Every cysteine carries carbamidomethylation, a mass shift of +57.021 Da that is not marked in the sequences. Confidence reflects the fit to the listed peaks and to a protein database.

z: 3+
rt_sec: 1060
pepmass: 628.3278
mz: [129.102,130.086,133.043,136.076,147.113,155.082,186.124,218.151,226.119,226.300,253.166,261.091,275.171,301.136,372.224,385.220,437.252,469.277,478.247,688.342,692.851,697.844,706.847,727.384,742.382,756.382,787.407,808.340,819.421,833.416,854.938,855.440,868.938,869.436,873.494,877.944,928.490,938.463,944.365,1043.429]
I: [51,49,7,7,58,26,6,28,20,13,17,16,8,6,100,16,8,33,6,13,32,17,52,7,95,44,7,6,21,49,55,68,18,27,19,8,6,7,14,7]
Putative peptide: IRDNWNRPICSVPGAK
Estimated confidence: firm
Mods: only the fixed ones; Formula: C81H131N27O23S; Monoisotopic mass: 1881.9632 Da; Precursor error: -0.9 ppm; Share of listed intensity explained: 58%; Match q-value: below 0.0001; Organism: Mus musculus; Neutral mass: 1881.962 Da
Assigned peaks: 147.113 is y(1); 218.151 is y(2); 275.171 is y(3); 372.224 is y(4); 928.490 is y(9); 385.220 is b(3); 478.247 is b(7)^2; 706.847 is b(11)^2; 756.382 is b(12)^2; 833.416 is b(14)^2; 868.938 is b(15)^2; 129.102 is y(1)-H2O; 130.086 is y(1)-NH3; 253.166 is b(2)-NH3; 938.463 is b(7)-NH3; 697.844 is b(11)-H2O^2; 155.082 is internal PG; 226.119 is internal PGA; 133.043 is immonium C(cam); 869.436 is b(15)^2+i

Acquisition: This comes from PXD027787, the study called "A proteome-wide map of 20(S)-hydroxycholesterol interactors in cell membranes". The sample comes from Mus musculus. The sample: strain: NIH3T3; material: cell lysate; extract: biotinylated 20(S)-hydroxycholesterol probe pulldown. Digested with trypsin. Which fragmentation method? HCD.